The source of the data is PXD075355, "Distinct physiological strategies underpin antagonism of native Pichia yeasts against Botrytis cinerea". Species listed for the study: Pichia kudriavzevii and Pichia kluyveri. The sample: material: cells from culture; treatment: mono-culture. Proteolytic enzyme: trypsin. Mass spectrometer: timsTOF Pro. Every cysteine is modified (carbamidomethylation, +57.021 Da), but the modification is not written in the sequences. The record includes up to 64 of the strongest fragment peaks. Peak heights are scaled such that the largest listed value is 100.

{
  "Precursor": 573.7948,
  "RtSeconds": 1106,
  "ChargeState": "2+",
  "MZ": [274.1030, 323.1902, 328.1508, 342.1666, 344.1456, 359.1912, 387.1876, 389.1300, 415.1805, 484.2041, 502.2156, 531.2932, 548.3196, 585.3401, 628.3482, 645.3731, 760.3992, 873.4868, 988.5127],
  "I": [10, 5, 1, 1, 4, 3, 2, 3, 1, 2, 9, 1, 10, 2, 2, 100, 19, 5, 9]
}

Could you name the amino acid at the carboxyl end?
R, arginine.

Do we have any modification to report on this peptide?
No.

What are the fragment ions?
548.3196: y4, 645.3731: y5 +P, 323.1902: y5++, 760.3992: y6 +D, 873.4868: y7 +L, 988.5127: y8 +D, 274.1030: b3 +SAD, 387.1876: b4 +L, 502.2156: b5 +D, 531.2932: y4-NH3, 628.3482: y5-NH3, 484.2041: b5-H2O, 359.1912: a4, 344.1456: int. DLD, 415.1805: int. ADLD

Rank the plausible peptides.
SADLDPPYLR
Conf.: confident, 99%

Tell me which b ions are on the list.
b3, b4 and b5.

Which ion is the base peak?
Peak at m/z 645.3731, assigned y5: the last 5 residues (PPYLR), charge 1+.

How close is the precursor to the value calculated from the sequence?
Taking 573.7931 as the calculated m/z, the error equals +2.9 ppm.

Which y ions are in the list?
y4, y5, y6, y7 and y8.